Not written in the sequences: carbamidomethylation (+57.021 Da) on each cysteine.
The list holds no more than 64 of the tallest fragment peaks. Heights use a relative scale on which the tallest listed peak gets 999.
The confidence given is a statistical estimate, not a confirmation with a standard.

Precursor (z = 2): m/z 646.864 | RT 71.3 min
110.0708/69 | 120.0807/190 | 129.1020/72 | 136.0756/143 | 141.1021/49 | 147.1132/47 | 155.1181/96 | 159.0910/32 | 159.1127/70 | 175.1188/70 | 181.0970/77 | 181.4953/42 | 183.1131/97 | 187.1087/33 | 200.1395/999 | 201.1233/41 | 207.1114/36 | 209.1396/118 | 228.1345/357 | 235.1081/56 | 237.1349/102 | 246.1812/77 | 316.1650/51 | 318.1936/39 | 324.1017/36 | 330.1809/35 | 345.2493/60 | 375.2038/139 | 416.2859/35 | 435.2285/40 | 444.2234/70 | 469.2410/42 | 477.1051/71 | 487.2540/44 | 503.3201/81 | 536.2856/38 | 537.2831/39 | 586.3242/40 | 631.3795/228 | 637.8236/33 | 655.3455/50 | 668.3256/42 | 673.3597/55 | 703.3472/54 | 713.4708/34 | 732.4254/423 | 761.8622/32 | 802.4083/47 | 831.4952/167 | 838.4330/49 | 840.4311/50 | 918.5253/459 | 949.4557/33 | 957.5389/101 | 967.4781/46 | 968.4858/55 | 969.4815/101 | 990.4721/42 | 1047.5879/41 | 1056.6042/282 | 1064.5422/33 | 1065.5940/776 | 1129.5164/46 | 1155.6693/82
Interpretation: NIFSVTGASAVVK (very strong, 99%)
Molecular formula: C58H97N15O18 | Bonds covered: 10 of 12 | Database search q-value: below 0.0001 | Protein's organism: Toxoplasma gondii | Neutral mass: 1291.713 Da | Order not shown by the fragments: N1-I2, G7-A8
Ions assigned: [(120.0807, "imm F"), (129.1020, "y1-H2O"), (147.1132, "y1"), (159.1127, "int SV-CO"), (183.1131, "int VT-H2O"), (187.1087, "int SV"), (200.1395, "a2"), (201.1233, "int VT"), (207.1114, "int FS-CO"), (228.1345, "b2"), (235.1081, "int FS"), (246.1812, "y2"), (345.2493, "y3"), (375.2038, "b3"), (416.2859, "y4"), (444.2234, "b4-H2O"), (503.3201, "y5"), (631.3795, "y7"), (732.4254, "y8"), (831.4952, "y9"), (918.5253, "y10"), (1047.5879, "y11-H2O"), (1065.5940, "y11")]

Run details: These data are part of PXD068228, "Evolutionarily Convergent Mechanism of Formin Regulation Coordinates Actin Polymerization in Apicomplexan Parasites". Sample species: Toxoplasma gondii ME49. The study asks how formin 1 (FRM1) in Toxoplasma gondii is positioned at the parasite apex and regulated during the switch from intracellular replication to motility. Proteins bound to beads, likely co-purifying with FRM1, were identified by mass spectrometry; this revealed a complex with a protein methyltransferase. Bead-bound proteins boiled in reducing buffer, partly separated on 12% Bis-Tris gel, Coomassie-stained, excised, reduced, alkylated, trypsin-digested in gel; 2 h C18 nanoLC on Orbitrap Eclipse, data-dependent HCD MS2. Sample conditions: strain: ME49; extract: in-gel tryptic digest. Digested with trypsin. MS instrument: Orbitrap Eclipse.